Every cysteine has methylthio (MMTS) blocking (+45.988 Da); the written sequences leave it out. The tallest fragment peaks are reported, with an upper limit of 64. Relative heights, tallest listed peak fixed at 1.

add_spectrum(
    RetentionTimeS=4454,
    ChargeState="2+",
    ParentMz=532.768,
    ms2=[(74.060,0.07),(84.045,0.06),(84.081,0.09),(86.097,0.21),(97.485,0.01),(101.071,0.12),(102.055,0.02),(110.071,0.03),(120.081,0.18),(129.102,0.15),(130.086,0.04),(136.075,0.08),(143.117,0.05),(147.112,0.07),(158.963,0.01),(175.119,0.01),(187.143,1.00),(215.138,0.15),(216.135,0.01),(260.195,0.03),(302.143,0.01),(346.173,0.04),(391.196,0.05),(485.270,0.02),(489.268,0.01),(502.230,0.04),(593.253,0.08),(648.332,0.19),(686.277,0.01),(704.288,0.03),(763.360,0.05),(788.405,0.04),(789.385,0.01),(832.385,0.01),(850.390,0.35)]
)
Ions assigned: 74.060: a1 | 84.045: imm. E-H2O | 84.081: imm. K-NH3 | 86.097: imm. L/I | 101.071: imm. Q | 102.055: imm. E | 129.102: y1-H2O | 130.086: y1-NH3 | 147.112: y1 | 187.143: a2 | 215.138: b2 | 502.230: internal-LQME | 648.332: y5 | 763.360: y6 | 789.385: b7 | 832.385: y7-H2O | 850.390: y7
Proposed peptide: TISDLQMEK (confidence 0.99)
Mods: none; Formula: C44H77N11O17S; Monoisotopic mass: 1063.5220 Da; Matched intensity: 78%; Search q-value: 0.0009; Taxon: Saccharomyces cerevisiae; Measured neutral mass: 1063.521 Da; Order taken from the database: T1-I2, L5-M7

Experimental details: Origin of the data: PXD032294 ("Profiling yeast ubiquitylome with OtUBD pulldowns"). The sample analysed here came from Saccharomyces cerevisiae. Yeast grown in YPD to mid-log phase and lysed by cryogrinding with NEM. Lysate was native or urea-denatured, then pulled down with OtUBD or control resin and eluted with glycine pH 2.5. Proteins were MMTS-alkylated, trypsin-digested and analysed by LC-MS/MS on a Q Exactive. Experimental condition: material: whole cell lysate, affinity pulldown eluate; medium: YPD; time: mid-exponential phase. The digestion used trypsin. The instrument used was Q Exactive.